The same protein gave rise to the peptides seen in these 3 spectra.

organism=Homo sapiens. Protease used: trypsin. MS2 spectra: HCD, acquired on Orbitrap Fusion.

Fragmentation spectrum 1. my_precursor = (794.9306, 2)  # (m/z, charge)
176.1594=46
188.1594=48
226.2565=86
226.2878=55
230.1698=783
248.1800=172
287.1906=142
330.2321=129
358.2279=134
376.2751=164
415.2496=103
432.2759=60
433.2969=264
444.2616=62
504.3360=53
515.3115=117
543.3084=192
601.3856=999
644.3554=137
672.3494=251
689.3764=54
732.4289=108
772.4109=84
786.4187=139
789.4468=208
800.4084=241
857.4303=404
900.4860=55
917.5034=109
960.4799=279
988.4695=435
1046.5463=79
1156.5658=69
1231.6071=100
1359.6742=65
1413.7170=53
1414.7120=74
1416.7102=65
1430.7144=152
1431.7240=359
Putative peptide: (+229.16)-GAGQEQGMPAGK(+229.16) (confidence 0.99)
Peak assignments: 230.1698 -> cleaved tag, 287.1906 -> b1, 330.2321 -> a2, 358.2279 -> b2, 376.2751 -> y1, 415.2496 -> b3, 433.2969 -> y2, 504.3360 -> y3, 515.3115 -> a4, 543.3084 -> b4, 601.3856 -> y4, 644.3554 -> a5, 672.3494 -> b5, 732.4289 -> y5, 772.4109 -> a6, 786.4187 -> precursor-NH3++, 789.4468 -> y6, 800.4084 -> b6, 857.4303 -> b7, 900.4860 -> y7-NH3, 917.5034 -> y7, 960.4799 -> a8, 988.4695 -> b8, 1046.5463 -> y8, 1156.5658 -> b10

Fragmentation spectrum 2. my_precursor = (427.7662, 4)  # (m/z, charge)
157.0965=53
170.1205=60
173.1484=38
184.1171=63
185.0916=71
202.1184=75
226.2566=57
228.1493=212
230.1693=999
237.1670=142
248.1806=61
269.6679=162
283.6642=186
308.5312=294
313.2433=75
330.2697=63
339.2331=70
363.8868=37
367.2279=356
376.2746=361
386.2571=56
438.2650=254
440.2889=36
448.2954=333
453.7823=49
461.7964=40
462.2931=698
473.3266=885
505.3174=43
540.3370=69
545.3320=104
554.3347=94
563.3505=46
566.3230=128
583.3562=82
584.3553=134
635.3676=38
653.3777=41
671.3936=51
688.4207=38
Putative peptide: (+229.16)-HAQK(+229.16)PSQPK(+229.16) (confidence 0.99)
Peak assignments: 157.0965 -> int(PS-CO), 184.1171 -> b1++, 185.0916 -> int(PS), 230.1693 -> cleaved tag, 237.1670 -> y2++, 283.6642 -> b3++, 308.5312 -> b4+++, 339.2331 -> a1, 367.2279 -> b1, 376.2746 -> y1, 438.2650 -> b2, 453.7823 -> b4-NH3++, 462.2931 -> b4++, 473.3266 -> y2, 545.3320 -> b6-H2O++, 554.3347 -> b6++, 563.3505 -> y6-NH3++, 566.3230 -> b3, 584.3553 -> y3-NH3, 671.3936 -> y4-NH3, 688.4207 -> y4

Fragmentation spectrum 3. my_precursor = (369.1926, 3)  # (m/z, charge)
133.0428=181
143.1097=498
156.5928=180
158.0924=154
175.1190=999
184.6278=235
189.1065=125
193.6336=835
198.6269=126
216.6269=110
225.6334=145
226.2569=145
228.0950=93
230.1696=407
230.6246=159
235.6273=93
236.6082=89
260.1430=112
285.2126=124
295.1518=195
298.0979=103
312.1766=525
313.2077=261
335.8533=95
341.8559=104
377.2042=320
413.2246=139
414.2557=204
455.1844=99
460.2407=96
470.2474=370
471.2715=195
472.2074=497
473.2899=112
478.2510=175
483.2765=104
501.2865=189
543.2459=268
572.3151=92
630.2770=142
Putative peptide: (+229.16)-M(+15.99)TGTGTHR (confidence 0.99)
Peak assignments: 156.5928 -> y2++, 158.0924 -> y1-NH3, 175.1190 -> y1, 230.1696 -> cleaved tag, 235.6273 -> y4++, 295.1518 -> y2-NH3, 312.1766 -> y2, 377.2042 -> b1, 413.2246 -> y3, 414.2557 -> b2-CH4SO, 460.2407 -> b2-H2O, 470.2474 -> y4, 478.2510 -> b2

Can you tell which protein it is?
Probable RNA-binding protein 19 (RBM19, Q9Y4C8).

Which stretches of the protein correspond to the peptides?
HAQKPSQPK (92-100), GAGQEQGMPAGK (260-271), MTGTGTHR (867-874).

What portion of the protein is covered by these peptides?
Residues covered: 29; residues in the protein: 960; coverage: 3%.